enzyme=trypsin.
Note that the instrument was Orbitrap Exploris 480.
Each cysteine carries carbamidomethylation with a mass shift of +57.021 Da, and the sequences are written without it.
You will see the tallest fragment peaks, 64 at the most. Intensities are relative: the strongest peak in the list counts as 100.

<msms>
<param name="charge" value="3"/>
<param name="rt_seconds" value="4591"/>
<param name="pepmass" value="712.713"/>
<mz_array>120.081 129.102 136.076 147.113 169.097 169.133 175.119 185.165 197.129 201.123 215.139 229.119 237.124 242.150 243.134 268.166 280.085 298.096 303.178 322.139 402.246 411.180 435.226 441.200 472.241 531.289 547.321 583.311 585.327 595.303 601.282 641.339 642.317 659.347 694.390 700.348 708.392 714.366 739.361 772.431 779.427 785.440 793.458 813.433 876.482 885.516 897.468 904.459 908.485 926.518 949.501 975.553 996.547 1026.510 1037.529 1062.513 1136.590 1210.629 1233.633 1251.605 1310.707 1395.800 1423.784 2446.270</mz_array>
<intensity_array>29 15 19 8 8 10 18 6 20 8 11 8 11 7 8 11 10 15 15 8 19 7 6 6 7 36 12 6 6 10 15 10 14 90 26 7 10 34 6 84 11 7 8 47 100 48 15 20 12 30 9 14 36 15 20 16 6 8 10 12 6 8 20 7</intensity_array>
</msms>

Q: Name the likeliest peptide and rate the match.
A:
1. TYGIVGDLNEVVPALTAEFK, high, 99%

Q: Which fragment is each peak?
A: 147.113: y1 | 595.303: y5 | 708.392: y6 | 779.427: y7 | 876.482: y8 | 975.553: y9 | 659.347: y12^2 | 322.139: b3 | 435.226: b4 | 1062.513: b10 | 129.102: y1-H2O | 237.124: a2 | 268.166: int VPA | 583.311: int PALTAE | 120.081: imm. F | 136.076: imm. Y

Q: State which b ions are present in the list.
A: b3, b4 and b10.

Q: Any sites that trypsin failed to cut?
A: No, none.

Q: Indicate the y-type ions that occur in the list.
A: y1, y5, y6, y7, y8, y9 and y12.